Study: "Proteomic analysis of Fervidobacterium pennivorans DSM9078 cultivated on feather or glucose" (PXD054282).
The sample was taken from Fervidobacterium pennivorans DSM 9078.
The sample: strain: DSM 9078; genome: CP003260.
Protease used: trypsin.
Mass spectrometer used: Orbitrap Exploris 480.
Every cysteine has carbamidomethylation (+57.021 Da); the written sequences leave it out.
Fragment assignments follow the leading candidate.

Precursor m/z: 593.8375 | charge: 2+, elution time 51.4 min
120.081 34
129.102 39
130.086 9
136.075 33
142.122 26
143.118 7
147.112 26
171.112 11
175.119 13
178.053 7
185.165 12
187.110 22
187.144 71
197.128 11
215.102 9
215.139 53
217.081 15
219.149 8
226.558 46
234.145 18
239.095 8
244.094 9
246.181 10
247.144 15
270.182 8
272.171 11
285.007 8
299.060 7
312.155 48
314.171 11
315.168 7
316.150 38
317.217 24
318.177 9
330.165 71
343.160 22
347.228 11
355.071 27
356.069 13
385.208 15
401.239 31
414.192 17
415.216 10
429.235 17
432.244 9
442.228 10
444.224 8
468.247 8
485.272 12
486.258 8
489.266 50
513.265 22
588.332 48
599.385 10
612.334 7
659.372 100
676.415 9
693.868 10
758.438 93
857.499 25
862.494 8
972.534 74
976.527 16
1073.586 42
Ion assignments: y1+ = 147.112; y2+ = 246.181; y3+ = 317.217; y4+ = 432.244; y5+ = 489.266; y6+ = 588.332; y7+ = 659.372; y8+ = 758.438; y9+ = 857.499; y10+ = 972.534; y11+ = 1073.586; b2+ = 215.139; b3+ = 330.165; b4+ = 429.235; y1-H2O+ = 129.102; y1-NH3+ = 130.086; y4-NH3+ = 415.216; b2-H2O+ = 197.128; b3-H2O+ = 312.155; a2+ = 187.144; a4+ = 401.239; internal VA-CO = 143.118; internal VA = 171.112; internal DV = 215.102; internal TD = 217.081; internal GDA = 244.094; internal VVA = 270.182; internal DVV = 314.171; internal TDV = 316.150; internal AVGD = 343.160; internal DVVA = 385.208
Match: ITDVVAVGDAVK - 99%
Mass error: -0.0 ppm
Share of listed intensity explained: 68%
Species: Fervidobacterium pennivorans
Order not shown by the fragments: none